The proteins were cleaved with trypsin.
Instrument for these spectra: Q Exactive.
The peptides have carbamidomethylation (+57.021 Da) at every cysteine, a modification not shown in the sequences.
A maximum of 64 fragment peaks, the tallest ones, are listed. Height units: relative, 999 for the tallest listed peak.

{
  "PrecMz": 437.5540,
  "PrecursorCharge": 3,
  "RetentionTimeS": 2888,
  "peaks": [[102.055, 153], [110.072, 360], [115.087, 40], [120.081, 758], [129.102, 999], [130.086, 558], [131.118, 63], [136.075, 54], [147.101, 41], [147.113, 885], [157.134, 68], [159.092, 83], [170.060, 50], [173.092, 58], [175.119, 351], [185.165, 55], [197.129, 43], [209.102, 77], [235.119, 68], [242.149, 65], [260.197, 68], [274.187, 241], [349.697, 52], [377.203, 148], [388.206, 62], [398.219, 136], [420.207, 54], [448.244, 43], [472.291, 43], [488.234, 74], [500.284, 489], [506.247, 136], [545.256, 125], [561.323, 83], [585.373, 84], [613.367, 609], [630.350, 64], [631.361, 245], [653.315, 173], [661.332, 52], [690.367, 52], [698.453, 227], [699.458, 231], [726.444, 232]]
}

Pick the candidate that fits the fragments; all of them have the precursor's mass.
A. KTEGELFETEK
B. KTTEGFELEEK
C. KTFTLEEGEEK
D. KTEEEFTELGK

Answer: A
In terms of matched b and y ions, the counts are 5 for A, 1 for B, 1 for C and 2 for D.

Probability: 0.99
Ion assignments:
m/z 102.06: immonium E
m/z 120.08: immonium F
m/z 129.10: y1-H2O
m/z 130.09: y1-NH3
m/z 147.11: y1
m/z 377.20: y3
m/z 488.23: y4-H2O
m/z 506.25: y4
m/z 545.26: b5
m/z 653.32: y5